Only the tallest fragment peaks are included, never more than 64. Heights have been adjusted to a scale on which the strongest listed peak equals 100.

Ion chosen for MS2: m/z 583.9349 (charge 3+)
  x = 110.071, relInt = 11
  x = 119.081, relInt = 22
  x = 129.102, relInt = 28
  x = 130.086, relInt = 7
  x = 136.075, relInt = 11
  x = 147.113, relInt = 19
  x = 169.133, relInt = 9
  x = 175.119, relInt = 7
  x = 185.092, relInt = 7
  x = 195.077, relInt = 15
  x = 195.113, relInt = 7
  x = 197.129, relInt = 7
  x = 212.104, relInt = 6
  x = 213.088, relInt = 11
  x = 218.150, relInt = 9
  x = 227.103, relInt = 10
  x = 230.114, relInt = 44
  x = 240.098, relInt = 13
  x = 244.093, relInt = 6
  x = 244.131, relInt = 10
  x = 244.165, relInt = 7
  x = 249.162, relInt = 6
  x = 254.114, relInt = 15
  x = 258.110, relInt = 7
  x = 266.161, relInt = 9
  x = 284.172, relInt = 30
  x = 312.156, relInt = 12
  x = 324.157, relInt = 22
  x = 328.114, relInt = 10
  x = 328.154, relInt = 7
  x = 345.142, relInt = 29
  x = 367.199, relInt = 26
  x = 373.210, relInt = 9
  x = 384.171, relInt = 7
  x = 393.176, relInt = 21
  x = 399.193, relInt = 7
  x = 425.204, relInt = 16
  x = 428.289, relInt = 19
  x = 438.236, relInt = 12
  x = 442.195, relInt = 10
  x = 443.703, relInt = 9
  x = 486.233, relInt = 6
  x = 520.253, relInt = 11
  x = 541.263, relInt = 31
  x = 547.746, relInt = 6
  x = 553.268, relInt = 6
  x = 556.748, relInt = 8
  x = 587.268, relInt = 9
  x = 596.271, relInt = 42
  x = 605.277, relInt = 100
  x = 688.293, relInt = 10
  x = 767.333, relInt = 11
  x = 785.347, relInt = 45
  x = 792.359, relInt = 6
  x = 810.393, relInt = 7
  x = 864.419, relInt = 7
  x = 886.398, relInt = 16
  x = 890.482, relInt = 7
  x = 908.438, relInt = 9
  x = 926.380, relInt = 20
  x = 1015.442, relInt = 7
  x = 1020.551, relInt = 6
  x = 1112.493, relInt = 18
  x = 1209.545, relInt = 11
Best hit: TQDPVPPETPSDSDHK
Conf.: 0.99
Other contenders: n/a
Mods: none | Calculated mass: 1748.7853 Da | Mass error: -1.4 ppm | Matched intensity: 71% | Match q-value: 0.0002 | Source protein: Mediator of RNA polymerase II transcription subunit 19 (MED19, A0JLT2) | Protein positions: 184-199 | Organism: Homo sapiens | Neutral mass: 1748.783 Da | Order not fixed by the main ion series: T1-Q2, S11-D12, S13-D14
Fragment annotation: 147.113 [y1], 284.172 [y2], 486.233 [y4], 688.293 [y6], 785.347 [y7], 393.176 [y7²⁺], 886.398 [y8], 443.703 [y8²⁺], 1015.442 [y9], 1112.493 [y10], 556.748 [y10²⁺], 1209.545 [y11], 605.277 [y11²⁺], 230.114 [b2], 345.142 [b3], 442.195 [b4], 541.263 [b5], 864.419 [b8], 129.102 [y1-H2O], 130.086 [y1-NH3], 266.161 [y2-H2O], 767.333 [y7-H2O], 384.171 [y7-H2O²⁺], 547.746 [y10-H2O²⁺], 596.271 [y11-H2O²⁺], 212.104 [b2-H2O], 213.088 [b2-NH3], 328.114 [b3-NH3], 169.133 [internal PV-CO], 185.092 [internal PS], 195.113 [internal PP], 197.129 [internal PV], 227.103 [internal PE], 244.093 [internal QD], 312.156 [internal DPV], 324.157 [internal PPE], 328.154 [internal PET], 425.204 [internal PPET], 110.071 [Imm-H]

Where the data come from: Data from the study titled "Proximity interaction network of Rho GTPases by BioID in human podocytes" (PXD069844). Derived from Homo sapiens. Protease: trypsin. Data acquired on Orbitrap Fusion.